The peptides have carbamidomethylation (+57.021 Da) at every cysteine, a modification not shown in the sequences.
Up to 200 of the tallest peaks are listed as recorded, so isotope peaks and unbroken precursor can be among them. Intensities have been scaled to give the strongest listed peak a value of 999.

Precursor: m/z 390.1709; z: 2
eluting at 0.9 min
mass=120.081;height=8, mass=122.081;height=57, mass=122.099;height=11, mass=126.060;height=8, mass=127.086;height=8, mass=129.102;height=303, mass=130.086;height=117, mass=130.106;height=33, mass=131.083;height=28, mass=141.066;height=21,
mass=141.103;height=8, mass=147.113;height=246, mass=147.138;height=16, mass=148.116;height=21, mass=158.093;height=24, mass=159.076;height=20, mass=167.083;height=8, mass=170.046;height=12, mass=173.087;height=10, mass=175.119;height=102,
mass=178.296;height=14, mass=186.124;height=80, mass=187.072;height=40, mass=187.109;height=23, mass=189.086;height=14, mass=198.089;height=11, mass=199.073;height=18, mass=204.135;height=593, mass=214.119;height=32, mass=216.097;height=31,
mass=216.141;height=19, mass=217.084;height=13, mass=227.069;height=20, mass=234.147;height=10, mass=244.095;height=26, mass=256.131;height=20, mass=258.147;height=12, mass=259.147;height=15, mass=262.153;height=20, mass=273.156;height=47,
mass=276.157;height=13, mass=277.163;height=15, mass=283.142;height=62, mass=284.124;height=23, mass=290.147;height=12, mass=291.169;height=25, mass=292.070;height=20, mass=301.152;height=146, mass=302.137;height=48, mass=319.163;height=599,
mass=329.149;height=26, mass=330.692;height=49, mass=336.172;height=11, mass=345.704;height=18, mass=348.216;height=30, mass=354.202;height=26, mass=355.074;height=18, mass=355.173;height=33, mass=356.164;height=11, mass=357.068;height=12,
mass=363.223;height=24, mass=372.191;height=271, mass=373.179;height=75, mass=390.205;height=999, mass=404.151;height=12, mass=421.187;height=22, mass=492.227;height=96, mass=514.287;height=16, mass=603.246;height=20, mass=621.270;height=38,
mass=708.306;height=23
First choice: ASEAMDR (confidence 0.90)
Monoisotopic mass: 778.3280 Da | Precursor mass error: -0.9 ppm | Matched intensity: 9% | Backbone bonds with an ion: 6 of 6 | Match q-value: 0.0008 | From protein: Desmoglein-2 (Dsg2, O55111) | Location: 402-408 | Species: Mus musculus | Neutral mass: 778.327 Da
Identified fragments: 131.083 is a2; 141.066 is b2-H2O; 158.093 is y1-NH3; 159.076 is b2; 175.119 is y1; 290.147 is y2; 302.137 is y5-H2O²⁺; 421.187 is y3; 492.227 is y4; 603.246 is y5-H2O; 621.270 is y5; 708.306 is y6

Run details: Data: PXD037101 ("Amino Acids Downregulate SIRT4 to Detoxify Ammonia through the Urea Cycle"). Sampled organism(s): Mus musculus. The peptides come from proteins digested with trypsin. MS2 spectra: HCD, acquired on Orbitrap Fusion Lumos.